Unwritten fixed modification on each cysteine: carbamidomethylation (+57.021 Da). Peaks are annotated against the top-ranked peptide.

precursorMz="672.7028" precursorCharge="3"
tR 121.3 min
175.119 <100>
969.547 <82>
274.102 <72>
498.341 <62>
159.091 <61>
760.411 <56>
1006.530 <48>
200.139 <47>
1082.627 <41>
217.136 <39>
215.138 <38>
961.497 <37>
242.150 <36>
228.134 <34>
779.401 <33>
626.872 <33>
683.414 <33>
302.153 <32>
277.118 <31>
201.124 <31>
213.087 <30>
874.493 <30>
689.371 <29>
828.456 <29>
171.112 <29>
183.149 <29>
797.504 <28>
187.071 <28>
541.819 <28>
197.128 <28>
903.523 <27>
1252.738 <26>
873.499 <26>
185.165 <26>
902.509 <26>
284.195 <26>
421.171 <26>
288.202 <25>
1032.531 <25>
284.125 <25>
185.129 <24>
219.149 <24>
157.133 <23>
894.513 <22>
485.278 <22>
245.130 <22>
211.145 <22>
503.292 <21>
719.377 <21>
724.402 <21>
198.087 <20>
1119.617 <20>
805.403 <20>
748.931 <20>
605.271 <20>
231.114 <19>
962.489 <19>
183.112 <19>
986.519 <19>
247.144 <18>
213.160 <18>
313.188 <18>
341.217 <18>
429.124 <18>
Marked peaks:
* 175.119 = y1
* 274.102 = b3
* 284.195 = IGL internal
* 288.202 = y2
* 302.153 = MIG internal
* 341.217 = GLLG internal
* 421.171 = b4
* 485.278 = y9++
* 498.341 = y4
* 541.819 = y10++
* 626.872 = y12++
* 683.414 = y13++
* 748.931 = y14++
* 797.504 = y7
* 894.513 = y8-H2O
* 969.547 = y9
* 1082.627 = y10
* 1252.738 = y12
ID: SGEFVMIGLLGDNGKPLLR 99%
Chemical formula: C90H150N24O26S | Mass error: -0.4 ppm | Cleavages seen: 11 of 18 | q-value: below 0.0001 | Protein match: ferredoxin--NADP(+) reductase (SPO2637, Q5LQ59) | Observed mass: 2015.087 Da | Order taken from the database: S1-E3, G8-L9, G11-D12, N13-K15, P16-L17
Likely co-fragmented peptide: APDWLAGWTGIR, 2+, precursor 671.85. Ions: b3 284.125, y6 689.371, y7 760.411, y8 873.499

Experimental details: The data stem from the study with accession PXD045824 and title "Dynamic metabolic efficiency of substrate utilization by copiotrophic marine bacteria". Organisms in this study: Alteromonas macleodii and Ruegeria pomeroyi DSS-3. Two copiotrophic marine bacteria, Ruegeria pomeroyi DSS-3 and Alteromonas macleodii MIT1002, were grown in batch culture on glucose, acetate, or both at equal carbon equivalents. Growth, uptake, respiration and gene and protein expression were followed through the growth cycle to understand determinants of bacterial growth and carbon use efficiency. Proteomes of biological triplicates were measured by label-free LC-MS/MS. Recorded for this sample: strain: DSS-3; material: cells; medium: glucose + acetate. Protease used: trypsin. Measured on Orbitrap Fusion.